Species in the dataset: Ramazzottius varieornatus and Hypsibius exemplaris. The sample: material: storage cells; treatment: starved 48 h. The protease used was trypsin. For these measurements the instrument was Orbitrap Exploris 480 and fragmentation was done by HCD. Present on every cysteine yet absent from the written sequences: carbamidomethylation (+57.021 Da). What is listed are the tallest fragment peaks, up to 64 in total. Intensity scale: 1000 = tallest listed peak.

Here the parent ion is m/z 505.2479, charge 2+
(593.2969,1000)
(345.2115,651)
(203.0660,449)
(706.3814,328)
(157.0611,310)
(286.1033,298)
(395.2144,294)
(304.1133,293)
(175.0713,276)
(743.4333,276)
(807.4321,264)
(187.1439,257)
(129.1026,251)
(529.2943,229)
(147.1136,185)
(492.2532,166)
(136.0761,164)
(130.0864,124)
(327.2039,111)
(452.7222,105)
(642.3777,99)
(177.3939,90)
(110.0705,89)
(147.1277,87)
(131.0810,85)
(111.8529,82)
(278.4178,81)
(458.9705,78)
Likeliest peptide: SDTITM[+15.9949]PTK
Estimated confidence: near certain, 99%
Other candidates: -
Modified residues: oxidation on M6
Chemical formula: C41H72N10O17S
Calculated mass: 1008.4798 Da
Mass error: +1.5 ppm
Intensity explained: 75%
Cleavages seen: 6 of 8
Protein: Aromatic amino acid beta-eliminating lyase/threonine aldolase domain-containing protein (RvY_04866-1, A0A1D1UT23)
Position in protein: 64-72
Protein's organism: Ramazzottius varieornatus
Neutral mass: 1008.481 Da
Order taken from the database: S1-D2, P7-T8
Peak identities:
593.30 y5
345.21 y3
203.07 b2
706.38 y6
286.10 b3-H2O
395.21 y7-H2O++
304.11 b3
175.07 a2
743.43 y7-CH4SO
807.43 y7
129.10 y1-H2O
147.11 y1
492.25 y4
130.09 y1-NH3
327.20 y3-H2O
452.72 y8-H2O++